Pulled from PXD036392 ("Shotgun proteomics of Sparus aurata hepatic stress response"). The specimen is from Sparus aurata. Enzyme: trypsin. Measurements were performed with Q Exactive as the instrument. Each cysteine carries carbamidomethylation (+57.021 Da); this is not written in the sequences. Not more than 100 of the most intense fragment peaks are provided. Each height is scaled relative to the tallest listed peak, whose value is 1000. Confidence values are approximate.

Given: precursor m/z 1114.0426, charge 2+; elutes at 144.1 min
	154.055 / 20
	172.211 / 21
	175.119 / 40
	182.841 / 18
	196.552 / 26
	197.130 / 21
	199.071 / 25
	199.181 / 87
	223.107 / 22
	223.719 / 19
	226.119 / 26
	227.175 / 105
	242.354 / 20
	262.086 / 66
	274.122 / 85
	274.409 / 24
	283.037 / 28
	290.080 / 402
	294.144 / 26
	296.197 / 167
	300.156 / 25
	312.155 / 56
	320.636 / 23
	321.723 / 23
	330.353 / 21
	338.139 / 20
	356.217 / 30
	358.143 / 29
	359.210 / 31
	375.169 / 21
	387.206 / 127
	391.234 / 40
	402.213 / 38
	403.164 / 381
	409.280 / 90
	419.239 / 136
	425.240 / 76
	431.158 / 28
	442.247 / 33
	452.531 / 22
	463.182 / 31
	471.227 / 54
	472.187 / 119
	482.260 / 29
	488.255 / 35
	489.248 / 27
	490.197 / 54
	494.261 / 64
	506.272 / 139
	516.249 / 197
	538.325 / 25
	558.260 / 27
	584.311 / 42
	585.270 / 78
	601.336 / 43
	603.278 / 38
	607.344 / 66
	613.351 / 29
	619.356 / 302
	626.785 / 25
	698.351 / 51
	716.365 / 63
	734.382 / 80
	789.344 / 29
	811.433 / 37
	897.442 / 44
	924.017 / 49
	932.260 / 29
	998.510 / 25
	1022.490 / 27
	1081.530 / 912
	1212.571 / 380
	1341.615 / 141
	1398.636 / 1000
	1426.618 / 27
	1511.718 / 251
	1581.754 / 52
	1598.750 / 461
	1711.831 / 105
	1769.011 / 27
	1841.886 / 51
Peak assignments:
1398.636 y12
1081.530 y9
1598.750 y14
290.080 int. CE
403.164 int. LCE
1212.571 y10
619.356 y5
1511.718 y13
516.249 b4
1341.615 y11
506.272 y4
419.239 y3
387.206 b3
1711.831 y15
227.175 b2
199.181 a2
274.122 int. LC
734.382 y6
262.086 int. CE-CO
716.365 b6
490.197 int. CELS
698.351 b6-H2O
897.442 y7
175.119 y1
402.213 y3-NH3
811.433 b7-H2O
488.255 a4
463.182 int. PSYD
359.210 a3
358.143 int. EMP
489.248 y4-NH3
300.156 int. LGE
Best match: LLCELSLGEMPSYDLSPFR
Confidence: confident, 99%
Modifications: only the fixed ones
Mass error: +0.3 ppm
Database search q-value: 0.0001
From protein: Peroxisomal sarcosine oxidase (PIPOX, A0A671X410)
Location: 359-377
Precursor neutral mass: 2226.071 Da
Residues the ladder does not order: P11-S12, P17-F18